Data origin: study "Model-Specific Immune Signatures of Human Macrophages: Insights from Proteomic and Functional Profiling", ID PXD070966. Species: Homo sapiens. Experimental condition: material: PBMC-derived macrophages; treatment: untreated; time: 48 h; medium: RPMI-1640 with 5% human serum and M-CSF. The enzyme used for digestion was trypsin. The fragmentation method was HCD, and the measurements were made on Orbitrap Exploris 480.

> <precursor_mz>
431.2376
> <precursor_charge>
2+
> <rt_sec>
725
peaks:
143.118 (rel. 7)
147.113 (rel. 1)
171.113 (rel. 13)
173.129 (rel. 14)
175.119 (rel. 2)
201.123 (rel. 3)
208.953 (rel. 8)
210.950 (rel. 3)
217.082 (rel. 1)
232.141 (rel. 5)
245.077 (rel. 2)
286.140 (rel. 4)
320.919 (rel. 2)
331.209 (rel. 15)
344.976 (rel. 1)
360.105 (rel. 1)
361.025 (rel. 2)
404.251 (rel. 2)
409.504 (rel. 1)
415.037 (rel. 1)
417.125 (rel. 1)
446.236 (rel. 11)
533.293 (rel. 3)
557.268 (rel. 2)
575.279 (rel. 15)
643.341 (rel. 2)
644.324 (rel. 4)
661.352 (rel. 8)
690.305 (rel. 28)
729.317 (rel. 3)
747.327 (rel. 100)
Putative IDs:
1. SLQESGLK (0.85)
Elemental formula: C36H64N10O14 | Precursor error: +0.3 ppm | Intensity explained: 14% | Precursor neutral mass: 860.461 Da | Cleavage: one end was not made by the enzyme | Stretches of unproven order: S1-L2, S5-L7
Interpreted peaks:
m/z 147.113: y1
m/z 173.129: a2
m/z 201.123: b2
m/z 404.251: y4
m/z 533.293: y5
m/z 643.341: y6-H2O
m/z 644.324: y6-NH3
m/z 661.352: y6